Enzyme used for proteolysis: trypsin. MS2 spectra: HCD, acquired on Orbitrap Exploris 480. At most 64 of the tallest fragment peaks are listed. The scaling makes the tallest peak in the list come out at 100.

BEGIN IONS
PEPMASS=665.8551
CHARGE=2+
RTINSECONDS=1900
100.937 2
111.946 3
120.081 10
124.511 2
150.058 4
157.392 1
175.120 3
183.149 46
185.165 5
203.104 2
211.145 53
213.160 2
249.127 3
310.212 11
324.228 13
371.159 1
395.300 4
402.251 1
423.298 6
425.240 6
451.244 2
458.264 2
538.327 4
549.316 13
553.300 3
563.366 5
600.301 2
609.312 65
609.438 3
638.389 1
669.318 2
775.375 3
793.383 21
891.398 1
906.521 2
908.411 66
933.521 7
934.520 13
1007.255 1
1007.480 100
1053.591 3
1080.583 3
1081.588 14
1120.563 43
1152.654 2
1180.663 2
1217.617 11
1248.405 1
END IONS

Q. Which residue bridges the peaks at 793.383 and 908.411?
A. The difference is 115.028, which corresponds to aspartate (D), residue mass 115.027.

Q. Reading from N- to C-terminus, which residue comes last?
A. Arginine (R)

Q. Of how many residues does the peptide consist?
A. Length: 11 residues.

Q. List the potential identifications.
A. LPIVDEDFNLR (confident, 99%)

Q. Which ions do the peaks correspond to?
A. y1 +R at 175.120 | y3 +NL at 402.251 | y4 +F at 549.316 | y6 +ED at 793.383 | y7 +D at 908.411 | y8 +V at 1007.480 | y9 +I at 1120.563 | y10 +P at 1217.617 | y10++ at 609.312 | b2 +LP at 211.145 | b3 +I at 324.228 | b4 +V at 423.298 | b5 +D at 538.327 | y6-H2O at 775.375 | y10-H2O++ at 600.301 | a2 at 183.149 | a4 at 395.300 | int(IV-CO) at 185.165 | int(IV) at 213.160 | int(PIV) at 310.212 | int(PIVD) at 425.240 | imm F at 120.081